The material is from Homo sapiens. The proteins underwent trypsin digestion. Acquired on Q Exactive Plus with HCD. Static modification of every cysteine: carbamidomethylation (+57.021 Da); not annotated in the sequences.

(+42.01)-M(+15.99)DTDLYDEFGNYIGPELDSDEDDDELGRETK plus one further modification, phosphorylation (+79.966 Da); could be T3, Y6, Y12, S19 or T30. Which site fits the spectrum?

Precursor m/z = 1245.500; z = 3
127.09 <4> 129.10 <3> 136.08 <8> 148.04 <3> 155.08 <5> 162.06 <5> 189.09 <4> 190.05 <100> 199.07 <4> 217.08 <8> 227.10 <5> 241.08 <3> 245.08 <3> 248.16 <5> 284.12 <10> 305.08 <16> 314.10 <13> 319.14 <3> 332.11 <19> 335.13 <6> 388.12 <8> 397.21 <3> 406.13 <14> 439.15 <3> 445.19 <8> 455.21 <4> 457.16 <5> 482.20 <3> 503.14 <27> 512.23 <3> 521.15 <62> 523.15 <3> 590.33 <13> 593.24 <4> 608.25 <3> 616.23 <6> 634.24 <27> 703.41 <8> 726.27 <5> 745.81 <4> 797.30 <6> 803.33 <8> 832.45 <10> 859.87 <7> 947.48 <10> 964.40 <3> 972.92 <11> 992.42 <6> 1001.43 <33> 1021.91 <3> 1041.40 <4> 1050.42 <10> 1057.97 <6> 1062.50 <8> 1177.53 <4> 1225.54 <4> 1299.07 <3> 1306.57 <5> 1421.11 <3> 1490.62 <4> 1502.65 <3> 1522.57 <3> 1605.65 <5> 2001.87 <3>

Modification site S19, peptide (+42.01)-M(+15.99)DTDLYDEFGNYIGPELDS(+79.97)DEDDDELGRETK. The ions y17++ at 1021.91, y18++ at 1050.42 and b12+ at 1522.57 fit S19 and not Y12. There is a fit between y5+ at 590.33, y7+ at 832.45 and y8+ at 947.48 and S19, and none between y5+ at 590.33, y7+ at 832.45 and y8+ at 947.48 and T30. Take b6+ at 797.30, y17++ at 1021.91 and y18++ at 1050.42: this evidence fits S19 and not Y6.

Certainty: 0.99
Identified fragments: 127.09: int. GP-CO | 129.10: y1-H2O+ | 136.08: imm Y | 155.08: int. GP | 162.06: a1+ | 189.09: int. DT-CO | 190.05: b1+ | 199.07: int. DT-H2O | 217.08: int. DT | 227.10: int. PE | 241.08: b2-CH4SO+ | 245.08: int. DE | 248.16: y2+ | 284.12: int. GPE | 305.08: b2+ | 314.10: int. DTD-H2O | 319.14: int. FGN | 332.11: int. DTD | 335.13: int. GNY | 388.12: b3-H2O+ | 397.21: int. IGPE | 406.13: b3+ | 445.19: int. DTDL | 455.21: int. PELD | 457.16: b4-CH4SO+ | 482.20: int. FGNY | 503.14: b4-H2O+ | 521.15: b4+ | 590.33: y5+ | 616.23: b5-H2O+ | 634.24: b5+ | 703.41: y6+ | 745.81: y13-H3PO4++ | 797.30: b6+ | 803.33: y14-H3PO4++ | 832.45: y7+ | 859.87: y15-H3PO4++ | 947.48: y8+ | 972.92: y17-H3PO4++ | 1001.43: y18-H3PO4++ | 1021.91: y17++ | 1041.40: y18-H2O++ | 1050.42: y18++ | 1057.97: y19-H3PO4++ | 1062.50: y9+ | 1177.53: y10+ | 1306.57: y11+ | 1490.62: y13-H3PO4+ | 1522.57: b12+ | 1605.65: y14-H3PO4+ | 2001.87: y18-H3PO4+